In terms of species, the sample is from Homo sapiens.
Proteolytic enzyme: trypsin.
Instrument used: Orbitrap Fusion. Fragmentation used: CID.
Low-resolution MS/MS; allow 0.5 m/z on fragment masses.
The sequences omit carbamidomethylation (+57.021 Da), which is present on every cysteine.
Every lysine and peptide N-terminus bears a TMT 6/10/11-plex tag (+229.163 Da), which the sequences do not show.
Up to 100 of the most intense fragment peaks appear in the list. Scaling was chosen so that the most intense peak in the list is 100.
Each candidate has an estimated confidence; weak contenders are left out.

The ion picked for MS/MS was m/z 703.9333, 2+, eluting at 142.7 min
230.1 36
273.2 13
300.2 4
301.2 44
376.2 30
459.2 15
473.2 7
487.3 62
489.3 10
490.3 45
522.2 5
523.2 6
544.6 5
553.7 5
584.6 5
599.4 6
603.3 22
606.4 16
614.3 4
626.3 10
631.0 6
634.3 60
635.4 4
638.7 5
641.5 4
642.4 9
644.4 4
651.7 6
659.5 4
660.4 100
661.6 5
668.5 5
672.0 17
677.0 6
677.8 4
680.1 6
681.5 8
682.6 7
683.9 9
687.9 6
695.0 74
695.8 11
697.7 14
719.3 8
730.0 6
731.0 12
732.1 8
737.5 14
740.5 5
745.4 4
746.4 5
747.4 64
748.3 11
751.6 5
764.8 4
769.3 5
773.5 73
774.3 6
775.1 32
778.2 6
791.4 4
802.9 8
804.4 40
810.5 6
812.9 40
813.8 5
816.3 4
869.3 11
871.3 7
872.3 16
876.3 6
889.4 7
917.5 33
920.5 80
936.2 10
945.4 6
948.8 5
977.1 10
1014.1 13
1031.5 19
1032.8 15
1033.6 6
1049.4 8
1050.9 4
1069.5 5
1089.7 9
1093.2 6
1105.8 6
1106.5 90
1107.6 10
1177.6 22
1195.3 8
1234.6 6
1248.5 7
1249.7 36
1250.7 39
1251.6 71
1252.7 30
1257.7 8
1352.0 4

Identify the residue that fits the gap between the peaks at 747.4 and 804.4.
Difference 57.0, in line with glycine (G) (residue mass 57.0).

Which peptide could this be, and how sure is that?
AWFLGLNK (confidence 99%)

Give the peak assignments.
a1: 273.2
b1: 301.2
y1: 376.2
a2: 459.2
y2-NH3: 473.2
b2: 487.3
y2: 490.3
y3: 603.3
a3: 606.4
b3: 634.3
b3 13C: 635.4
y4-H2O: 642.4
y4: 660.4
y4 13C: 661.6
parent-H2O^2+: 695.0
a4: 719.3
b4: 747.4
b4 13C: 748.3
y5: 773.5
y5 13C: 774.3
b5: 804.4
b6: 917.5
y6: 920.5
b7: 1031.5
y7: 1106.5
y7 13C: 1107.6

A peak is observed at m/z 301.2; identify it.
Peak at m/z 301.2, assigned b1: the first residue (A), charge 1+.